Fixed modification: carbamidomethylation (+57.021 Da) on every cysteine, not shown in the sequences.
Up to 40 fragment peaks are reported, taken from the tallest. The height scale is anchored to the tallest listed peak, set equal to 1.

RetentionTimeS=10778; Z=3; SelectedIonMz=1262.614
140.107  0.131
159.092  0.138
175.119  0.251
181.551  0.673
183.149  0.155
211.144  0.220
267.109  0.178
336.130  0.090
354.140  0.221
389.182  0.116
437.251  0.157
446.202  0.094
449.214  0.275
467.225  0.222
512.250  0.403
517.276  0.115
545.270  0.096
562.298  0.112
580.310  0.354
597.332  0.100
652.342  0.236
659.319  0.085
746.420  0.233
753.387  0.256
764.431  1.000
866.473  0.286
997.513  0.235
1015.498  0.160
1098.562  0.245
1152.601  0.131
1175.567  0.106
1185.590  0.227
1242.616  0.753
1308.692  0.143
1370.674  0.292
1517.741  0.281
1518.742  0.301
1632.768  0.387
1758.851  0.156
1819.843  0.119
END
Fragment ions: 159.09 is Imm-W | 175.12 is y1 | 183.15 is internal-PL-28 | 211.14 is internal-PL | 267.11 is b2 | 336.13 is b3-18 | 354.14 is b3 | 389.18 is internal-PYQ | 437.25 is y3 | 446.20 is internal-PYQG | 449.21 is b4-18 | 467.23 is b4 | 512.25 is internal-PLWD | 545.27 is internal-PYQGV | 562.30 is b5-18 | 580.31 is b5 | 652.34 is y5 | 659.32 is internal-PLWDF | 746.42 is b6-18 | 753.39 is y6 | 764.43 is b6 | 866.47 is y7 | 997.51 is y8 | 1098.56 is y9 | 1152.60 is b9 | 1185.59 is y10 | 1242.62 is y11 | 1308.69 is b11 | 1370.67 is y12 | 1517.74 is y13 | 1518.74 is y13 13C | 1632.77 is y14
Best match: EHSLIK[Propionyl]PYQGVGSSSMPLWDFQGSTMLTSQYVR (confidence 0.90)
PTMs: propionylation on K6
Chemical formula: C169H257N43O52S2
Theoretical neutral mass: 3784.8229 Da
Explained intensity: 84%
Backbone bonds with an ion: 19 of 32
Residues whose order the peaks leave open: E1-H2, P7-Q9, G10-V11, G12-W19, S29-Q30, Y31-V32

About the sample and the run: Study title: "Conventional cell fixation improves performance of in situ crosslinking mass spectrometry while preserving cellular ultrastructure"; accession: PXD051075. Species listed for the study: Escherichia coli and Homo sapiens. The digesting enzyme was trypsin. Fragment spectra were generated by HCD and measured on Orbitrap Eclipse.